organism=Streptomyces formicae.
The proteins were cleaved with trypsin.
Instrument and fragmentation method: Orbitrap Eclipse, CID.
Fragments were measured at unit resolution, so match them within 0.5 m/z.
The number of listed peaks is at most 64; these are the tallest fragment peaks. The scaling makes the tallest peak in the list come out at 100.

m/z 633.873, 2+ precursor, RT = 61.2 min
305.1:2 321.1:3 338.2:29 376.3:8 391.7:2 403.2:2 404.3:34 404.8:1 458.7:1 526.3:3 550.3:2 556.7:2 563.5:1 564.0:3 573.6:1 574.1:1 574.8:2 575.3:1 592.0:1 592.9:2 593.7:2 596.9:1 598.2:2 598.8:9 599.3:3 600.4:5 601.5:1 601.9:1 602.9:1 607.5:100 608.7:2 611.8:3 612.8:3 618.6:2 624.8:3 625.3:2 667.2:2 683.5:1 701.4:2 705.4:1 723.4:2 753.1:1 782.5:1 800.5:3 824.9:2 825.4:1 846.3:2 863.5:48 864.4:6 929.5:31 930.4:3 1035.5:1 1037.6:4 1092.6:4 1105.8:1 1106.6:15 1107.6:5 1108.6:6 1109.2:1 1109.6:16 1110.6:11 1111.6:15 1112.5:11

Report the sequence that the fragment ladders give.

The precursor has m/z 633.873 and charge 2+, which gives a neutral mass of 1265.731 Da.

Reading from the N-terminal end, the b series starts at a proton (1.007):
b1 404.3: +403.3 = V with the terminal +304.21
b3 600.4: +196.1 = a gap that fits P + V (order open)
b4 701.4: +101.0 = T
b5 800.5: +99.1 = V
b6 929.5: +129.0 = E
b7 1092.6: +163.1 = Y
Interval from the last b ion to the full peptide (MH+ less H2O): 156.1 = R

These singly charged ions give only part of the sequence: [TMTpro]-V[196.1]TVEYR.

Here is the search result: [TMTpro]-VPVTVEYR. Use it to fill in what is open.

The gap of 196.1 is PV, calculated 196.121.
The peptide's calculated mass is 1265.730 Da.

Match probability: 99%
Fragment matches:
  321.1 y(2)-NH3
  338.2 y(2)
  376.3 a(1)
  404.3 b(1)
  600.4 b(3)
  601.5 b(3) M+1
  624.8 precursor-H2O 2+
  701.4 b(4)
  800.5 b(5)
  863.5 y(7)
  864.4 y(7) M+1
  929.5 b(6)
  930.4 b(6) M+1
  1092.6 b(7)